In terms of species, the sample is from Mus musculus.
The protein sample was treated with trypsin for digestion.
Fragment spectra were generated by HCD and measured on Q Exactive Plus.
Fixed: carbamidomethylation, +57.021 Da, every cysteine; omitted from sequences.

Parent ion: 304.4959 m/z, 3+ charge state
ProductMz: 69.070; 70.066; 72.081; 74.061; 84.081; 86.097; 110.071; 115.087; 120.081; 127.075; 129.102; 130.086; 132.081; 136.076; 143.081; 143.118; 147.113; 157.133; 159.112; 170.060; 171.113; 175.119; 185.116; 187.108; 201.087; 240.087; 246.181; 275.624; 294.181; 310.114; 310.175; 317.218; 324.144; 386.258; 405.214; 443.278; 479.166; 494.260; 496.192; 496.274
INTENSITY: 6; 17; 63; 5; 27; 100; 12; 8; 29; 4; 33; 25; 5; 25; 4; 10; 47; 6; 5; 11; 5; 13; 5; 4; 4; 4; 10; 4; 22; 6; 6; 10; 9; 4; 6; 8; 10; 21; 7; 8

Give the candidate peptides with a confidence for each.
{"WHGDVAVK": "high"}

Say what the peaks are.
| m/z | ion |
|---|---|
| 72.081 | imm. V |
| 147.113 | y1 |
| 129.102 | y1-H2O |
| 84.081 | imm. K-NH3 |
| 130.086 | y1-NH3 |
| 110.071 | imm. H |
| 246.181 | y2 |
| 317.218 | y3 |
| 324.144 | b2 |
| 496.192 | b4 |
| 310.114 | internal-HGD |
| 159.112 | y3^2 |
| 74.061 | y1^2 |

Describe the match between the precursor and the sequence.
Calculated m/z: 304.4960; error: -0.3 ppm.